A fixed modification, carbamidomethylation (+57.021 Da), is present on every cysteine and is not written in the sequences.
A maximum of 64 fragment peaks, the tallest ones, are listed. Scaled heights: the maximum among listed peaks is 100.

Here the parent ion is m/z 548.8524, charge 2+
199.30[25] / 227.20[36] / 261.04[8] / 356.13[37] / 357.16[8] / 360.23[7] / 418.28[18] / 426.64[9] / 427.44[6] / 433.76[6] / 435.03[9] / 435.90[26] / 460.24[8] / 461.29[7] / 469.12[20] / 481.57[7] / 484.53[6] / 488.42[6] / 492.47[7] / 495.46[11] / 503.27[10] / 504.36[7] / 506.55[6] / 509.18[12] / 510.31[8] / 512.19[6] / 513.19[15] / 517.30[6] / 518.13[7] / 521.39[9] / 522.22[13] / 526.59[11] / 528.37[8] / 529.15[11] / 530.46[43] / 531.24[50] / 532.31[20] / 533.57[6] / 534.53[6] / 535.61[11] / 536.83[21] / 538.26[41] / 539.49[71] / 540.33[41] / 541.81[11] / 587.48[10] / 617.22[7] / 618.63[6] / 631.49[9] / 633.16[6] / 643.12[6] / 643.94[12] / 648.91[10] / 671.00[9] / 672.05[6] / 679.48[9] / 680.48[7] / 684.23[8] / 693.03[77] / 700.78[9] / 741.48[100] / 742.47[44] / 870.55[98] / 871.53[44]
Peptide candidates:
#1 LLEPLLSLAK: 99%
PTMs: none
Formula: C52H93N11O14
Monoisotopic mass: 1095.6903 Da
Error: -0.1 ppm
Protein: Acetyl-CoA carboxylase (KP509_39G027900, A0A8T2Q013)
Protein's organism: Ceratopteris richardii
Observed mass: 1095.690 Da
Peak labels:
199.30[25] [a2] / 227.20[36] [b2] / 261.04[8] [none] / 356.13[37] [b3] / 357.16[8] [b3 M+1] / 360.23[7] [none] / 418.28[18] [y4] / 426.64[9] [none] / 427.44[6] [none] / 433.76[6] [none] / 435.03[9] [none] / 435.90[26] [y8(2+)] / 460.24[8] [none] / 461.29[7] [none] / 469.12[20] [none] / 481.57[7] [none] / 484.53[6] [none] / 488.42[6] [none] / 492.47[7] [y9(2+)] / 495.46[11] [none] / 503.27[10] [none] / 504.36[7] [none] / 506.55[6] [none] / 509.18[12] [none] / 510.31[8] [none] / 512.19[6] [none] / 513.19[15] [none] / 517.30[6] [none] / 518.13[7] [none] / 521.39[9] [none] / 522.22[13] [none] / 526.59[11] [none] / 528.37[8] [none] / 529.15[11] [none] / 530.46[43] [none] / 531.24[50] [y5] / 532.31[20] [y5 M+1] / 533.57[6] [none] / 534.53[6] [none] / 535.61[11] [none] / 536.83[21] [none] / 538.26[41] [none] / 539.49[71] [none] / 540.33[41] [none] / 541.81[11] [none] / 587.48[10] [none] / 617.22[7] [none] / 618.63[6] [none] / 631.49[9] [none] / 633.16[6] [none] / 643.12[6] [none] / 643.94[12] [none] / 648.91[10] [none] / 671.00[9] [none] / 672.05[6] [none] / 679.48[9] [b6] / 680.48[7] [none] / 684.23[8] [none] / 693.03[77] [none] / 700.78[9] [none] / 741.48[100] [y7] / 742.47[44] [y7 M+1] / 870.55[98] [y8] / 871.53[44] [y8 M+1]

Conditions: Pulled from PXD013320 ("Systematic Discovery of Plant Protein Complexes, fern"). The material is from Ceratopteris richardii. Protease for the digest: trypsin. Recorded on Orbitrap Fusion. The fragment scans are low resolution (about ±0.5 m/z).